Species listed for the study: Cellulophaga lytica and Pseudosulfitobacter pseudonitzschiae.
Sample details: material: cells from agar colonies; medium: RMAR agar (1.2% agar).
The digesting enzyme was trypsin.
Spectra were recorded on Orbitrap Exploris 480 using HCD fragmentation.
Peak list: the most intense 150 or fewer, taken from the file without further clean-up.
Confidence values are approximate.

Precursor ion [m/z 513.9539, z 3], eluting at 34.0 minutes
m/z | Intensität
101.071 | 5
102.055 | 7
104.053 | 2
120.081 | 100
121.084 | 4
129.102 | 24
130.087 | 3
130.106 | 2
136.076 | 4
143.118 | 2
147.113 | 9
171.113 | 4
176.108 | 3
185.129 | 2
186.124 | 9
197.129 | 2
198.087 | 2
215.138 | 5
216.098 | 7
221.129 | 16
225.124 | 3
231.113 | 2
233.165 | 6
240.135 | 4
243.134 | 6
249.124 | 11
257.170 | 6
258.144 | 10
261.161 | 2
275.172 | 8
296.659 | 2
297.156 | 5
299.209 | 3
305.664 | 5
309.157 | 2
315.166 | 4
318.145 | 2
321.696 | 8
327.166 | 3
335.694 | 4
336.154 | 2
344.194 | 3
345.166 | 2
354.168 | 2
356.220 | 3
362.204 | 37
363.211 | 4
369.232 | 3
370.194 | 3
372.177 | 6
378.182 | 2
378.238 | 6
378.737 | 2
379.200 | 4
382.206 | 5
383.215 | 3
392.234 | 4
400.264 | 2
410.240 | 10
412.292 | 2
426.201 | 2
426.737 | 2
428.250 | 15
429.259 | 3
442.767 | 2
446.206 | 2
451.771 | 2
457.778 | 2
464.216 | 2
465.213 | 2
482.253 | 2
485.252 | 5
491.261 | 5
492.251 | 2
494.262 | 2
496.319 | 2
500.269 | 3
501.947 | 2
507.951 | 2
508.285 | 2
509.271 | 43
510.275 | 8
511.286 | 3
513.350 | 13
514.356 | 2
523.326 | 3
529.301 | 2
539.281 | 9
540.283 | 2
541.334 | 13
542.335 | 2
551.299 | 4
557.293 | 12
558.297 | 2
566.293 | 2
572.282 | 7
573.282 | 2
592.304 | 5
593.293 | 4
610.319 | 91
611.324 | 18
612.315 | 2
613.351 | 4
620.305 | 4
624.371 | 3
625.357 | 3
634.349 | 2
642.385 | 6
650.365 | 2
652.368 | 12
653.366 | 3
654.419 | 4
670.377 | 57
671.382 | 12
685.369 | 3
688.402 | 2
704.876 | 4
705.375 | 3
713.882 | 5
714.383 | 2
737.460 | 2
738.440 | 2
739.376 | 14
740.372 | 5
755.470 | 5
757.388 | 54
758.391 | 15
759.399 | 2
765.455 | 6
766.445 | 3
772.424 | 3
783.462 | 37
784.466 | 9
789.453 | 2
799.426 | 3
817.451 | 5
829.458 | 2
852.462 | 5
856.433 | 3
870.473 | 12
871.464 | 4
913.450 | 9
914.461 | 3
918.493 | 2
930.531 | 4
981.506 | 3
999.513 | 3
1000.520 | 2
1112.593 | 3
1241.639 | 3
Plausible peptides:
1. LGKELELFTFSQK (almost certain)
Mods: none; Calculated monoisotopic mass: 1538.8344 Da; Share of listed intensity explained: 79%; Cleavages seen: 12 of 12; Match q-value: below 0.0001; Protein match: Threonine--tRNA ligase (thrS, F0RHF8); Location: 247-259; Species: Cellulophaga lytica; Observed mass: 1538.840 Da; Stretches of unproven order: none
Explained peaks: 101.071 imm Q, 102.055 imm E, 120.081 imm F, 121.084 imm F M+1, 129.102 y1-H2O+, 130.087 y1-NH3+, 130.106 y1-H2O+ M+1, 143.118 a2+, 147.113 y1+, 171.113 b2+, 186.124 internal GK, 198.087 internal SQ-H2O, 215.138 internal EL-CO, 216.098 internal SQ, 221.129 internal FT-CO, 225.124 internal EL-H2O, 231.113 internal FT-H2O, 233.165 internal LF-CO, 243.134 internal EL, 249.124 internal FT, 258.144 y2-NH3+, 261.161 internal LF, 275.172 y2+, 296.659 y5-H2O++, 297.156 internal GKE-H2O, 299.209 b3+, 305.664 y5++, 315.166 internal GKE, 318.145 internal TFS-H2O, 335.694 b6++, 336.154 internal TFS, 344.194 y3-H2O+, 354.168 internal ELE-H2O, 356.220 internal LEL, 362.204 y3+, 363.211 y3+ M+1, 370.194 y6-H2O++, 372.177 internal ELE, 379.200 y6++, 392.234 b7++, 410.240 b4-H2O+, 426.737 y7-H2O++, 428.250 b4+, 464.216 internal TFSQ, 491.261 y4-H2O+, 492.251 y4-NH3+, 500.269 internal KELE, 507.951 parent-H2O+++, 508.285 parent-H2O+++ M+1, 509.271 y4+, 510.275 y4+ M+1, 523.326 b5-H2O+, 541.334 b5+, 542.335 b5+ M+1, 592.304 y5-H2O+, 593.293 y5-NH3+, 610.319 y5+, 611.324 y5+ M+1, 612.315 y10-H2O++, 642.385 a6+, 652.368 b6-H2O+, 653.366 b6-H2O+ M+1, 670.377 b6+, 671.382 b6+ M+1, 685.369 y11++, 704.876 y12-H2O++, 705.375 y12-H2O++ M+1, 713.882 y12++, 714.383 y12++ M+1, 739.376 y6-H2O+, 755.470 a7+, 757.388 y6+, 758.391 y6+ M+1, 759.399 y6+ M+2, 765.455 b7-H2O+, 783.462 b7+, 784.466 b7+ M+1, 852.462 y7-H2O+, 870.473 y7+, 930.531 b8+, 981.506 y8-H2O+, 999.513 y8+, 1000.520 y8+ M+1, 1112.593 y9+, 1241.639 y10+